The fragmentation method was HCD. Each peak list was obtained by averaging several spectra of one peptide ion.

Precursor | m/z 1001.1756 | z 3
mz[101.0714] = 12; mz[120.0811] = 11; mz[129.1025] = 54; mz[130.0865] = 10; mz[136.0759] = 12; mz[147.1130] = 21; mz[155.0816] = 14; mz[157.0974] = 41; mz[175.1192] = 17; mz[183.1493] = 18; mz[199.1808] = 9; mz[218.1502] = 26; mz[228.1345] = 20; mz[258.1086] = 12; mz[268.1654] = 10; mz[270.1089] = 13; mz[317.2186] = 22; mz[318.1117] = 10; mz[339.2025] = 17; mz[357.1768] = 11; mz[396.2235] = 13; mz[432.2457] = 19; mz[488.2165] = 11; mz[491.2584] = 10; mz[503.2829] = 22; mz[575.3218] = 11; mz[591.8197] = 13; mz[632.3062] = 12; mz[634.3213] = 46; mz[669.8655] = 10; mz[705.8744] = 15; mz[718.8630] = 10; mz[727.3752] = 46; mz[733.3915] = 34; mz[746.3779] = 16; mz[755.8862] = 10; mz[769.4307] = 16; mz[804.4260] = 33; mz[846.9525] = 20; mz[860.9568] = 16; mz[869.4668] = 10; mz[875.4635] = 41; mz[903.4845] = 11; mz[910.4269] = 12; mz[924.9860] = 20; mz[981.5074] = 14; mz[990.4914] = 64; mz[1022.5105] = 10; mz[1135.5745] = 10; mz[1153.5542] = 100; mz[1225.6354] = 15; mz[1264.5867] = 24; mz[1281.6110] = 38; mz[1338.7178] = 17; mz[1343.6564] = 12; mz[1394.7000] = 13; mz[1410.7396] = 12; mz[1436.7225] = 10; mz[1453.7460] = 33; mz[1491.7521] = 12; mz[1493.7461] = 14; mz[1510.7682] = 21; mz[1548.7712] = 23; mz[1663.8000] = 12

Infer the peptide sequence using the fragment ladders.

From precursor m/z 1001.1756 and charge 3+, the neutral mass comes to 3000.505 Da.

y ladder, starting at 19.018 for water plus a proton, read from the C-terminus:
y1 147.1130: +128.0952 = K
y2 218.1502: +71.0372 = A
y3 317.2186: +99.0684 = V
y4 432.2457: +115.0271 = D
y5 503.2829: +71.0372 = A
y6 634.3213: +131.0384 = M
y7 733.3915: +99.0702 = V
y8 804.4260: +71.0345 = A
y9 875.4635: +71.0375 = A
y10 990.4914: +115.0279 = D
y11 1153.5542: +163.0628 = Y
y12 1281.6110: +128.0568 = Q
y13 1394.7000: +113.0890 = L/I
y14 1491.7521: +97.0521 = P
y15 1548.7712: +57.0191 = G
y16 1663.8000: +115.0288 = D
Remaining mass between the last y ion and MH+: 1337.71 = residues left unassigned

The b series is read from the N-terminus and starts from a proton (1.007):
b(n) 157.0974: +156.0901 = a gap, perhaps R, or G + V
b(n) 228.1345: +71.0371 = A
b(n) 769.4307: +541.2962 = residues left unassigned
b(n) 981.5074: +212.0767 = a gap, perhaps D + P
b(n) 1225.6354: +244.1280 = a gap, perhaps F + P, or L/I + M
b(n) 1338.7178: +113.0824 = L/I
b(n) 1453.7460: +115.0282 = D
b(n) 1510.7682: +57.0222 = G

Reading, N- to C-terminus: [gap 156.0901]A[gap 541.2962][gap 212.0767][gap 244.1280]LDGPLQYDAAVMADVAK (unresolved stretches are given as masses). Mass does not tell L from I, so L stands for either.

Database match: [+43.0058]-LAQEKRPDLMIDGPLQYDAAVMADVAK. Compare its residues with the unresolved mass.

156.0901 Da is [+43.0058]-L, whose residues add up to 156.090.
541.2962 Da is QEKR, whose residues add up to 541.297.
212.0767 Da is PD, whose residues add up to 212.080.
244.1280 Da is LM, whose residues add up to 244.125.
The whole peptide comes to 3000.505 Da, against 3000.505 measured.

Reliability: confident
Matched peaks: 101.0714 is immonium Q, 129.1025 is a1, 130.0865 is y1-NH3, 136.0759 is immonium Y, 147.1130 is y1, 155.0816 is internal-GP, 157.0974 is b1, 218.1502 is y2, 228.1345 is b2, 258.1086 is internal-QE, 268.1654 is internal-GPL, 270.1089 is internal-DGP, 317.2186 is y3, 318.1117 is internal-MAD, 339.2025 is internal-PLQ, 357.1768 is internal-DAAV, 396.2235 is internal-GPLQ, 432.2457 is y4, 491.2584 is b8++, 503.2829 is y5, 632.3062 is y12-H2O++, 634.3213 is y6, 669.8655 is b11++, 718.8630 is b12-NH3++, 727.3752 is b12++, 733.3915 is y7, 746.3779 is y14++, 755.8862 is b13++, 769.4307 is b6, 804.4260 is y8, 860.9568 is b15++, 875.4635 is y9, 924.9860 is b16++, 981.5074 is b8, 990.4914 is y10, 1153.5542 is y11, 1225.6354 is b10, 1264.5867 is y12-NH3, 1281.6110 is y12, 1338.7178 is b11, 1394.7000 is y13, 1436.7225 is b12-NH3, 1453.7460 is b12, 1491.7521 is y14, 1493.7461 is b13-NH3, 1510.7682 is b13, 1548.7712 is y15, 1663.8000 is y16